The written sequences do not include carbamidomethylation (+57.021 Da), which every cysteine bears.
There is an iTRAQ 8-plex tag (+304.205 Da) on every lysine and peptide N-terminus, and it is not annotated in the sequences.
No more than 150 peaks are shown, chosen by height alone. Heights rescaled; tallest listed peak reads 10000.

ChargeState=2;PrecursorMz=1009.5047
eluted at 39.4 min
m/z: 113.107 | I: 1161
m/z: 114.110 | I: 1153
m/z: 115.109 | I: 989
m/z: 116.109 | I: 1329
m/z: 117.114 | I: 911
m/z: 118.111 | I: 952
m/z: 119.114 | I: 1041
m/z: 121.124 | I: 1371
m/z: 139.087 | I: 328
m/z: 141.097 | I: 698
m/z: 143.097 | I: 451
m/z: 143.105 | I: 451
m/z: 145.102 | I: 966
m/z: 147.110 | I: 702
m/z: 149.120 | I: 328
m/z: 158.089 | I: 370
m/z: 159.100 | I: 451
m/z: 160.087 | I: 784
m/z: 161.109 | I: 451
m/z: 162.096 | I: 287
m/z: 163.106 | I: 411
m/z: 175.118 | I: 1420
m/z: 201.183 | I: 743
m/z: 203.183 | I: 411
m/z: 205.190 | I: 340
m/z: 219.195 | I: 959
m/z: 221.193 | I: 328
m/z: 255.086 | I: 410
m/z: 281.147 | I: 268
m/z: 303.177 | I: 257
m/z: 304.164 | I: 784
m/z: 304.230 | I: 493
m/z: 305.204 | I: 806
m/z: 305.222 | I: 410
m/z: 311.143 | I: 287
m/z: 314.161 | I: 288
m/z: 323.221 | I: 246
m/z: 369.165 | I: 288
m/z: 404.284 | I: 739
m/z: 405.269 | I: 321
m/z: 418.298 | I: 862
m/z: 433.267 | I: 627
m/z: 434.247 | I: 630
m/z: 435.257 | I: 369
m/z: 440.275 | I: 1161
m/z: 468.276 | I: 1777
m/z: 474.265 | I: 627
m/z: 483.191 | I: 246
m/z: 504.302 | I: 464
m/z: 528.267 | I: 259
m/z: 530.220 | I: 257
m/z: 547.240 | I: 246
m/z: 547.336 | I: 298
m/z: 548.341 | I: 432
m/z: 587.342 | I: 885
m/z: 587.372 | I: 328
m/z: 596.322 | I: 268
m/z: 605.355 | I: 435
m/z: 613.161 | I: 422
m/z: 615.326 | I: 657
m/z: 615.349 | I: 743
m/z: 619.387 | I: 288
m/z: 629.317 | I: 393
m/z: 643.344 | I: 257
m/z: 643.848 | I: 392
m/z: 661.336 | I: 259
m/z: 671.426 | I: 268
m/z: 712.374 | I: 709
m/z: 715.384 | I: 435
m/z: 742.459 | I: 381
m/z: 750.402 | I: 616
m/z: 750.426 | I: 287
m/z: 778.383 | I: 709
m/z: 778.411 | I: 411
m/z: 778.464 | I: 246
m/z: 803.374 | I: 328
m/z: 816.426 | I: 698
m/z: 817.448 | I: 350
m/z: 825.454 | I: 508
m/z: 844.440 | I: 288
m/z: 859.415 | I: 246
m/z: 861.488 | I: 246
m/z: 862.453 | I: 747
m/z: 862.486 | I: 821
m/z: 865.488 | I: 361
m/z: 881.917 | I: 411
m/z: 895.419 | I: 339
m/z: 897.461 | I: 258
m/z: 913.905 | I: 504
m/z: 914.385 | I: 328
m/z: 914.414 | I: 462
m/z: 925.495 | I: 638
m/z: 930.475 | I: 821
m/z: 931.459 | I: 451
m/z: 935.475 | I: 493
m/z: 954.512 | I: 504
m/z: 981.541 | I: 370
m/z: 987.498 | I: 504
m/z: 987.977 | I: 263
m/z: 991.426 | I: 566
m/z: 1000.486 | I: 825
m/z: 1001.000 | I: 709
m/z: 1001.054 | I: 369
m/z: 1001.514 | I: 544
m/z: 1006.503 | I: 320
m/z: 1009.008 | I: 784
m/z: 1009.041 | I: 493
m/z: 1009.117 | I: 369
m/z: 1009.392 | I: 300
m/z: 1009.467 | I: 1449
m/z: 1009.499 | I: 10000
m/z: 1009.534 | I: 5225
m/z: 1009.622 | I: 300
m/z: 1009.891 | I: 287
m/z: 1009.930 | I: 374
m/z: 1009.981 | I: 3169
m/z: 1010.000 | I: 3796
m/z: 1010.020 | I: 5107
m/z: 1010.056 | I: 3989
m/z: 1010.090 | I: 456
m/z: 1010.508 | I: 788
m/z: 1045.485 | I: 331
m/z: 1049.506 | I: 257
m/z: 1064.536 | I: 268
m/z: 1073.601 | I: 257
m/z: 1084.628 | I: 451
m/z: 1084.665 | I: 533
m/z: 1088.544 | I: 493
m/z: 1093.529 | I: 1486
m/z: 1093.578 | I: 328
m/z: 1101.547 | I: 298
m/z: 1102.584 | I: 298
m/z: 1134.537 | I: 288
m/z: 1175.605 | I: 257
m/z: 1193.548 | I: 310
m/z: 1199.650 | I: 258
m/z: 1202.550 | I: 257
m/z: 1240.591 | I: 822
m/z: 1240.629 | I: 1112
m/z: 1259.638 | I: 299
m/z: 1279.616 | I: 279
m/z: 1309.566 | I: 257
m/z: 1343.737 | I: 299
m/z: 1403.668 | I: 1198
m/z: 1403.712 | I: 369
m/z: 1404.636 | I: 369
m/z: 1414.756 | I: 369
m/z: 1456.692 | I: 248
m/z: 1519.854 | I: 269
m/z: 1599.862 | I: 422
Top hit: YFYFYNTGLQNQR [99%]
Modified residues: only the fixed ones | Chemical formula: C88[13C]7H132N23[15N]O25 | Monoisotopic mass: 2017.0001 Da | Source protein: Prolyl endopeptidase (Prep, Q9QUR6) | Precursor neutral mass: 2016.995 Da | Residues whose order the peaks leave open: G8-N11
Peak assignments:
113.107: reporter
114.110: reporter
115.109: reporter
116.109: reporter
117.114: reporter
118.111: reporter
119.114: reporter
158.089: y1-NH3
175.118: y1
303.177: y2
440.275: a1
468.276: b1
587.342: a2
615.349: b2
715.384: y6
750.402: a3
778.411: b3
816.426: y7
930.475: y8
1000.486: precursor-H2O^2
1088.544: b5
1093.529: y9
1240.591: y10
1403.668: y11
1456.692: b9-NH3

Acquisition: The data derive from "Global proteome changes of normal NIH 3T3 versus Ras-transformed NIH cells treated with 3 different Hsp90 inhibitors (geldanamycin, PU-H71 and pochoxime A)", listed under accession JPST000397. The material is from Mus musculus. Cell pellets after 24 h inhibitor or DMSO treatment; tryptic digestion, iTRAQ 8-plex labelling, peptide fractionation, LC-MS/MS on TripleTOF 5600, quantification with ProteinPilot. Peptides were generated by digestion with trypsin. Mass spectrometer used: TripleTOF 5600.